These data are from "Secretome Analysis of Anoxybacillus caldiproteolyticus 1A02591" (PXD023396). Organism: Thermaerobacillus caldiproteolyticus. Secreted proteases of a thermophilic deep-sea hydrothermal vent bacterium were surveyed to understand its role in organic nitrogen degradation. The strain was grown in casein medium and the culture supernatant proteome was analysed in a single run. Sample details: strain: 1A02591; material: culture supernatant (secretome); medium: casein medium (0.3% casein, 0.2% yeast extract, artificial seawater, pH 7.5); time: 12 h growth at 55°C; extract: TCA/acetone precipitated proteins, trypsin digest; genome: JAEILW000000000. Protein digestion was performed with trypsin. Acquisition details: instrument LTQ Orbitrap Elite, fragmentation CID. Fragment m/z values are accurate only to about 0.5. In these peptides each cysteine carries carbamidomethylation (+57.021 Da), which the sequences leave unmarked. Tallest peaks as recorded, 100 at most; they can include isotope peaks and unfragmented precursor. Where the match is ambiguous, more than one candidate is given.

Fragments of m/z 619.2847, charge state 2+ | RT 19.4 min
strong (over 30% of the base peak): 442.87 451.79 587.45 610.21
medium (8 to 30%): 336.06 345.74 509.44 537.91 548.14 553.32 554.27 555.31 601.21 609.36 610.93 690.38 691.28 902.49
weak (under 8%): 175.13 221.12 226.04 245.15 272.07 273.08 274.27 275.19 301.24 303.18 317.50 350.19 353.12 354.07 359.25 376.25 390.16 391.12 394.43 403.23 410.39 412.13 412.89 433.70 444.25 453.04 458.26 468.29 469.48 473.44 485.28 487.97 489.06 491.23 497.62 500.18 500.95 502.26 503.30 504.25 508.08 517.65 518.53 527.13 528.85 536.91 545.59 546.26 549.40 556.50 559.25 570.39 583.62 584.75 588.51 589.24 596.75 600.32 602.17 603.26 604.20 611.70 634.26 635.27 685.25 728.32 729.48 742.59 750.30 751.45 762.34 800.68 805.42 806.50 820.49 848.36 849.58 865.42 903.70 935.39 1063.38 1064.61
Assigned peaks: 175.13 y1 +R; 390.16 y3 +SK; 553.32 y4 +Y; 690.38 y5 +H; 345.74 y5²⁺; 805.42 y6 +D; 902.49 y7 +P; 451.79 y7²⁺; 509.44 y8²⁺ +D; 537.91 y9²⁺ +G; 336.06 b3 +YGD; 548.14 b5 +PD; 685.25 b6 +H; 848.36 b7 +Y; 1063.38 b9 +SK; 442.87 y7-H2O²⁺; 610.21 precursor-H2O²⁺; 691.28 y5 13C; 806.50 y6 13C
Possible identities:
1. YGDPDHYSKR (0.99)
Monoisotopic mass: 1236.5523 Da; Mass error: +2.0 ppm; Share of listed intensity explained: 52%; Source protein: Neutral metalloproteinase (HNR31_000623, A0A7V9Z4I5); Residues: 445-454; Species: Thermaerobacillus caldiproteolyticus; Precursor neutral mass: 1236.555 Da